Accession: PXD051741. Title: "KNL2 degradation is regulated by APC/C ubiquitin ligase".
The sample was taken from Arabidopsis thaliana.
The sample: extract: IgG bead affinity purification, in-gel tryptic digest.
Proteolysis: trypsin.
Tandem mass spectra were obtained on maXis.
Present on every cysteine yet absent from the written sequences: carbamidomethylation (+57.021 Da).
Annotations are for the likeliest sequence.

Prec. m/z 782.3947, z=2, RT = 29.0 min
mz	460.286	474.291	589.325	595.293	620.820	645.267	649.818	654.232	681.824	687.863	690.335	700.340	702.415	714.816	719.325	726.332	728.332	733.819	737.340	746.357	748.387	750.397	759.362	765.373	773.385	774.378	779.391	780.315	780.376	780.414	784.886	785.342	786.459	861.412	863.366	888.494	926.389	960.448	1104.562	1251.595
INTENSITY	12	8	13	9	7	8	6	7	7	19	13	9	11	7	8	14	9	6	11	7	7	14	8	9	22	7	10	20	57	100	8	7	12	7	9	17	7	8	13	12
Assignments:
460.286 y4
589.325 y5
702.415 y6
888.494 y7
1104.562 y9
1251.595 y10
690.335 y11++
681.824 y11-NH3++
700.340 b12-H2O++
750.397 precursor-CH4SO++
773.385 precursor-H2O++
Peptide matches: {"ALQM[Oxidation]SEWLEANKK": "very strong, 99%"}
PTMs: oxidation on M4 | Formula: C68H110N18O22S | Bonds covered: 7 of 12 | Neutral mass: 1562.775 Da